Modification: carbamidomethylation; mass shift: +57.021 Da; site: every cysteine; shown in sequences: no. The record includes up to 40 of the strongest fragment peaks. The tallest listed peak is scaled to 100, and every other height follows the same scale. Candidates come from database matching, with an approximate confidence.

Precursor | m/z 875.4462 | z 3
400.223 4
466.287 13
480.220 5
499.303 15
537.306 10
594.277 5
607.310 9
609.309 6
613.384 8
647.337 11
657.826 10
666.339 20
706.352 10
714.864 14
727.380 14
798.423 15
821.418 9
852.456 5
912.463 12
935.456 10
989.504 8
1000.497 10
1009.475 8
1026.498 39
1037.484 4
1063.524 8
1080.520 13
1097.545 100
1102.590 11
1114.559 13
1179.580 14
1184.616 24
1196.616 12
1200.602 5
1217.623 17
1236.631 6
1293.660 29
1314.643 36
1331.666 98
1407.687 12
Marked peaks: 537.306 [y5]; 727.380 [y6 +W[Trp->Kynurenin]]; 798.423 [y7 +A]; 912.463 [y8 +N]; 1026.498 [y9 +N]; 1097.545 [y10 +A]; 1196.616 [y11 +V]; 1293.660 [y12 +P]; 647.337 [y12++]; 1407.687 [y13 +N]; 1114.559 [y20++]; 852.456 [b8]; 989.504 [b9 +H]; 1102.590 [b10 +L]; 1217.623 [b11 +D]; 609.309 [b11++]; 1331.666 [b12 +N]; 666.339 [b12++]; 714.864 [b13++ +P]; 1009.475 [y9-NH3]; 1080.520 [y10-NH3]; 1179.580 [y11-NH3]; 935.456 [y17-H2O++]; 607.310 [b6-NH3]; 1200.602 [b11-NH3]; 1314.643 [b12-NH3]; 657.826 [b12-NH3++]; 706.352 [b13-NH3++]; 480.220 [internal HLDN]
Proposed peptides: {"GPLENLLDHLDNPVANNAW[Trp->Kynurenin]AFATK": "90%"}
Chemical formula: C117H178N32O37 | Calculated mass: 2623.3031 Da | Precursor error: +5.2 ppm | Intensity explained: 84% | Bond coverage: 13 of 23 | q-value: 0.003 | From protein: Chlorophyll a-b binding protein 3, chloroplastic (LHCB3, Q9S7M0) | Organism: Arabidopsis thaliana | Neutral mass: 2623.317 Da

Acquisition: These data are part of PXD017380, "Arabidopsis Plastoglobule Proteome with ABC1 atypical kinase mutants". The sample was taken from Arabidopsis thaliana. Sample conditions: strain: Col-0; time: 2.5 weeks growth; medium: soil, 16 hour photoperiod. Peptides were generated by digestion with trypsin. These spectra were measured on Q Exactive.